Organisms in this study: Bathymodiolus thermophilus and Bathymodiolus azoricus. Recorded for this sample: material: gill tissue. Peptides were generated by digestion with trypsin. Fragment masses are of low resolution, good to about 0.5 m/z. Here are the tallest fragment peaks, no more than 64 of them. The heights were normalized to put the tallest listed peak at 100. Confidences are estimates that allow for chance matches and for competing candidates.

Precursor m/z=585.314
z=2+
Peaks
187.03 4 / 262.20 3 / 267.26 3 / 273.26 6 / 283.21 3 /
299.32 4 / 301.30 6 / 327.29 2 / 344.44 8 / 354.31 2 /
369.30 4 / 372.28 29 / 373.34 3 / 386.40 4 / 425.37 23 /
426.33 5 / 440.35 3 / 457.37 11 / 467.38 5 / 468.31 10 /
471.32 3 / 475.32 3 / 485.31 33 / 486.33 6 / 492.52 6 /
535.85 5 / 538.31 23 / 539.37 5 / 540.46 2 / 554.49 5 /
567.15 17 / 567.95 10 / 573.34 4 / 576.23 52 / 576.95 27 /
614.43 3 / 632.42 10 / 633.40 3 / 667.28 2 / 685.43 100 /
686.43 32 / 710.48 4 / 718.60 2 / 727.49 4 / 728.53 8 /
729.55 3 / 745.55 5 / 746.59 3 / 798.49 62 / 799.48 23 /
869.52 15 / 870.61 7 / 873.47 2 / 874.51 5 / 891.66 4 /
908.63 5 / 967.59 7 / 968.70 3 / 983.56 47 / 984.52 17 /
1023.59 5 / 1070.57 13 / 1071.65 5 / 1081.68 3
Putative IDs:
- VSNAIFIYDK	99%
Modified residues: none | Backbone bonds with an ion: 9 of 9 | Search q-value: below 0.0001 | Precursor neutral mass: 1168.613 Da | Order not fixed by the main ion series: none
Labelled peaks: 685.43 y5, 798.49 y6, 576.23 prec-H2O 2+, 983.56 y8, 485.31 b5, 686.43 y5 isotope, 372.28 b4, 799.48 y6 isotope, 425.37 y3, 538.31 y4, 984.52 y8 isotope, 869.52 y7, 1070.57 y9, 457.37 a5, 632.42 b6, 468.31 b5-NH3, 728.53 b7-NH3, 870.61 y7 isotope, 273.26 a3, 486.33 b5 isotope, 301.30 b3, 745.55 b7, 467.38 b5-H2O, 1071.65 y9 isotope, 908.63 b8, 1023.59 b9, 426.33 y3 isotope, 539.37 y4 isotope, 535.85 y9 2+, 727.49 b7-H2O, 262.20 y2, 614.43 b6-H2O, 633.40 b6 isotope, 729.55 b7-NH3 isotope, 283.21 b3-H2O, 373.34 b4 isotope, 746.59 b7 isotope, 354.31 b4-H2O